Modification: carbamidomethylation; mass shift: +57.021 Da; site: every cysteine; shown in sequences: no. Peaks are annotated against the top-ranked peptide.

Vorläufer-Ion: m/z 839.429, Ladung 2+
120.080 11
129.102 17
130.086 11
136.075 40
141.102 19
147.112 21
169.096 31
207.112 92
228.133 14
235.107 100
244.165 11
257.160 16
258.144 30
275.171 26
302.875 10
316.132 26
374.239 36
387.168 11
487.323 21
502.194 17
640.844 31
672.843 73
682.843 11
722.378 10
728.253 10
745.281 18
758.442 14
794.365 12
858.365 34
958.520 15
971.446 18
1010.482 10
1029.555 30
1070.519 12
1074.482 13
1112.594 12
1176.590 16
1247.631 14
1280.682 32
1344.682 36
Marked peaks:
ion	m/z
y1 +K	147.112
y2 +Q	275.171
y3 +V	374.239
y4 +I	487.323
y8	958.520
y9 +A	1029.555
y10 +M[Oxidation]	1176.590
y11 +A	1247.631
y12 +P	1344.682
y12^2	672.843
y13^2 +V	722.378
b2 +AY	235.107
y1-H2O	129.102
y1-NH3	130.086
y2-H2O	257.160
y2-NH3	258.144
y10-CH4SO	1112.594
y12-CH4SO	1280.682
y12-CH4SO^2	640.844
a2	207.112
internal-PA-CO	141.102
internal-PA	169.096
internal-NI	228.133
internal-PAM[Oxidation]	316.132
internal-PAM[Oxidation]A	387.168
internal-PAM[Oxidation]AD	502.194
immonium Y	136.075
Match: AYVPAM[Oxidation]ADENIIVQK
Match probability: 0.99
Elemental formula: C74H120N18O24S; Calculated monoisotopic mass: 1676.8444 Da; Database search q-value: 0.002; Source protein: Methylcrotonoyl-CoA carboxylase beta chain, mitochondrial (Mccc2, Q3ULD5); Measured neutral mass: 1676.843 Da; Order not fixed by the main ion series: A1-Y2, D8-I11

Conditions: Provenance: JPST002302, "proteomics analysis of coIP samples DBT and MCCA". The biological source of the sample is Mus musculus. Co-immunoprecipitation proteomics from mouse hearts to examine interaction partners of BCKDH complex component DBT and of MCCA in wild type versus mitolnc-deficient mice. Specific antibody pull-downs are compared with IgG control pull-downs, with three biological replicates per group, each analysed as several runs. The digesting enzyme was trypsin. MS2 spectra: HCD, acquired on Q Exactive.